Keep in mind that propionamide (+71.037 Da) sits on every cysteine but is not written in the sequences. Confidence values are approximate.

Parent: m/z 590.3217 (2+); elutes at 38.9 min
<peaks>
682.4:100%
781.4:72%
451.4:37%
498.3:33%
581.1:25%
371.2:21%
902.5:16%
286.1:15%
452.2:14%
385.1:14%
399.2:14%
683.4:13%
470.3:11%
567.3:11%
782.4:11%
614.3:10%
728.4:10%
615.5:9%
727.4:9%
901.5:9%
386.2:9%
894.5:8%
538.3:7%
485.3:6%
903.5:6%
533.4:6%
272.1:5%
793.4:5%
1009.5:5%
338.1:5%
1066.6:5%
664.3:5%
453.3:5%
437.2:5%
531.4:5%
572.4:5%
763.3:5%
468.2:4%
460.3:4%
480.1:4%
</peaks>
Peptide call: IGDIVSGTVYR (confidence 0.99)
Mods: none
Monoisotopic mass: 1178.6295 Da
Bonds covered: 8 of 10
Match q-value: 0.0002
Precursor neutral mass: 1178.629 Da
Order not fixed by the main ion series: S6-G7, Y10-R11
Peak assignments:
ion	m/z
b3	286.1
y2	338.1
a4	371.2
b4	399.2
y3	437.2
a5	470.3
b5	498.3
y4	538.3
b6-H2O	567.3
precursor-H2O++	581.1
a7	614.3
y6-H2O	664.3
y6	682.4
y6 isotope	683.4
y7-H2O	763.3
y7	781.4
y7 isotope	782.4
y8	894.5
y9	1009.5
y10	1066.6

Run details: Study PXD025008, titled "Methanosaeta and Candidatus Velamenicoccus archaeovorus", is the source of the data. enzyme=trypsin. The spectra come from LTQ Orbitrap Velos, and fragmentation was by CID. Fragments were measured at unit resolution, so match them within 0.5 m/z.